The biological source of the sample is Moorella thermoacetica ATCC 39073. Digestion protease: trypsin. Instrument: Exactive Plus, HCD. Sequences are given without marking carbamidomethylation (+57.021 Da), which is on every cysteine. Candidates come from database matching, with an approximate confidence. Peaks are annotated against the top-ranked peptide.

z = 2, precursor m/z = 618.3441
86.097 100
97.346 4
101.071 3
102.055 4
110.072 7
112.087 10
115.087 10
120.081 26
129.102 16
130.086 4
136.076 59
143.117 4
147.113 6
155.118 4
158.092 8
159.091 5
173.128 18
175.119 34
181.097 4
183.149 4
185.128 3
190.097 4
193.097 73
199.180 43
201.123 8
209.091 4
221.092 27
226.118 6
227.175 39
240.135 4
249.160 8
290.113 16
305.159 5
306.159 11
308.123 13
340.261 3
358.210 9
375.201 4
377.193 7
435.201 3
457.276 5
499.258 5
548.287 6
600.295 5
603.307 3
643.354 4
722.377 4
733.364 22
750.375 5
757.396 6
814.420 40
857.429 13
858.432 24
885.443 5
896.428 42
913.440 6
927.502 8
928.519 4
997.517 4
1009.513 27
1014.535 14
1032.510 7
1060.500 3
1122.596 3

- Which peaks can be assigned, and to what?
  {"y1": 175.12, "y2": 306.16, "y3": 435.20, "y4": 548.29, "y6": 733.36, "y7": 896.43, "y8": 1009.51, "y9": 1122.60, "b2": 227.18, "b3": 340.26, "y1-NH3": 158.09, "a2": 199.18, "internal AL": 185.13, "imm L/I": 86.10, "imm E": 102.06, "imm R-NH3": 112.09, "imm Y": 136.08}

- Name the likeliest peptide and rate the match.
  LLIYNALEMR - very strong

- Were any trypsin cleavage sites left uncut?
  No, none.

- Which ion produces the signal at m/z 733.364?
  It is y6 at m/z 733.364: the last 6 residues (NALEMR), charge 1+.

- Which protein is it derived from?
  UBA/THIF-type NAD/FAD binding fold protein (Moth_1970, Q2RH21), residues 223 to 232; it is shared, with other genes numbering 1.